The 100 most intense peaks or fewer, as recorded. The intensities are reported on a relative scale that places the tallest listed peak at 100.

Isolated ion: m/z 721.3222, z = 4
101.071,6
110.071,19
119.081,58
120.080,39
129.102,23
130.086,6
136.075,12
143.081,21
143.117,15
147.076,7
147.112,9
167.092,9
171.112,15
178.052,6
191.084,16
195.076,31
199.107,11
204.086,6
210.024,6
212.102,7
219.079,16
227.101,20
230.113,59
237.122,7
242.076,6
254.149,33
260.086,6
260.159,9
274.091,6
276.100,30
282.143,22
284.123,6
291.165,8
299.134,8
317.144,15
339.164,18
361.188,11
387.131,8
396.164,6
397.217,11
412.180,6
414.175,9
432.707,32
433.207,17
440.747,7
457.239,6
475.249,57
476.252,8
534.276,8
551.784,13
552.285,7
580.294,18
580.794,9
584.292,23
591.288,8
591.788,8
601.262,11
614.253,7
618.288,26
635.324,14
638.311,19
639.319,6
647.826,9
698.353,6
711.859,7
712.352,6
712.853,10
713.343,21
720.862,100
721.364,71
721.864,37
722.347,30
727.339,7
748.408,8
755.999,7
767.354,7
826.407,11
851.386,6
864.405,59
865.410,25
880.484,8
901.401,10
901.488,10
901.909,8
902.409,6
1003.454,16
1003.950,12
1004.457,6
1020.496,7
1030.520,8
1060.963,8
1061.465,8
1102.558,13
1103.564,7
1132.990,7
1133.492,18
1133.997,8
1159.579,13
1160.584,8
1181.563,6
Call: TQSMGLGSDGFTDSH(+57.02)HFGVPEYPSSGK
Confidence: 0.35
Could also be: TQSMGLGSDGFTDSHH(+57.02)FGVPEYPSSGK, probability 0.35
The fragments leave the site open.
Labelled peaks (best match): 101.071 -> imm. Q; 110.071 -> imm. H; 120.080 -> imm. F; 129.102 -> y1-H2O; 130.086 -> y1-NH3; 136.075 -> imm. Y; 147.112 -> y1; 212.102 -> b2-H2O; 230.113 -> b2; 242.076 -> GSD-H2O internal; 254.149 -> GVP internal; 260.086 -> GSD internal; 276.100 -> SMG internal; 291.165 -> y3; 299.134 -> b3-H2O; 317.144 -> b3; 432.707 -> y8 2+; 433.207 -> y8 2+ isotope; 457.239 -> y5-H2O; 475.249 -> y5; 476.252 -> y5 isotope; 601.262 -> b6-NH3; 618.288 -> b6; 638.311 -> y6; 639.319 -> y6 isotope; 767.354 -> y7; 864.405 -> y8; 865.410 -> y8 isotope; 901.401 -> y16 2+; 901.909 -> y16 2+ isotope; 902.409 -> y16 2+ 2nd isotope; 1003.454 -> y18 2+; 1003.950 -> y18 2+ isotope; 1004.457 -> y18 2+ 2nd isotope; 1020.496 -> y10; 1060.963 -> y19 2+; 1061.465 -> y19 2+ isotope; 1132.990 -> y21 2+; 1133.492 -> y21 2+ isotope; 1133.997 -> y21 2+ 2nd isotope

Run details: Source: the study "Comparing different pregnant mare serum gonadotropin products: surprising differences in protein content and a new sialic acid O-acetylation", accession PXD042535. The origin of the sample is Equus caballus. 50 µg of each product digested by modified FASP (3K MWCO filter, DTT reduction, iodoacetamide alkylation) with trypsin or GluC for 16 h, C18 ZipTip desalting; LC-MS/MS on Q Exactive. Sample conditions: material: pregnant mare serum gonadotropin product; product: company A. The proteins had been digested by trypsin. Which instrument? Q Exactive.